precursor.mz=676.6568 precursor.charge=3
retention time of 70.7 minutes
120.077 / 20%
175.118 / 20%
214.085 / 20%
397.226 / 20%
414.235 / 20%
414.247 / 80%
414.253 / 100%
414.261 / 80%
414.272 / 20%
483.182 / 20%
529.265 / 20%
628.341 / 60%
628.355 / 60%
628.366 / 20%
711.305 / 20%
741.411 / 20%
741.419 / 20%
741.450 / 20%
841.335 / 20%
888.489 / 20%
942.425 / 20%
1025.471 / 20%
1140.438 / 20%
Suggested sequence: DEHTLDEANDFIVDPAAR
Estimated probability: 90%
Mods: none | Elemental formula: C86H130N24O33 | Error: +12.5 ppm | Cleavages seen: 7 of 17 | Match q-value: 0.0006 | Protein match: Lipoxygenase (CHLRE_12g512300v5, A0A2K3D2I6) | Residues: 1014-1031 | Precursor neutral mass: 2026.949 Da
Peak labels: 120.077: Imm-F; 175.118: y1; 414.247: y4; 483.182: b4; 529.265: y5; 628.341: y6; 741.419: y7; 888.489: y8; 1140.438: b10

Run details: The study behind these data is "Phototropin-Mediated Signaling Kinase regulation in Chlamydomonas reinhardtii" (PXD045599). organism=Chlamydomonas reinhardtii. Digestion enzyme: trypsin. Measurements were performed with TripleTOF 5600 as the instrument.